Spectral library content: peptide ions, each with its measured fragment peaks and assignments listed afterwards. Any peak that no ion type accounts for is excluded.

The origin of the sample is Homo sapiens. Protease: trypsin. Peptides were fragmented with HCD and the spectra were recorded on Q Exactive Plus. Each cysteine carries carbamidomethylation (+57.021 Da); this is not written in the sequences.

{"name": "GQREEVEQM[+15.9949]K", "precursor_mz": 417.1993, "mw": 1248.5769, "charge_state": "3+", "Mz": [101.071,102.055,112.087,129.102,130.086,147.113,230.149,294.147,404.196,405.182,471.231,487.252,533.240,551.249,572.276,583.251,600.273], "relInt": [11,46,14,100,20,34,13,22,16,15,14,21,24,24,22,10,54], "ion": ["immonium Q","immonium E","immonium R-17","y(1)-18","y(1)-17","y(1)","y(2)-64","y(2)","y(3)-18","y(3)-17","b(4)","y(4)-64","y(4)-18","y(4)","a(5)","b(5)-17","b(5)"]}
Confidence in the match: 99%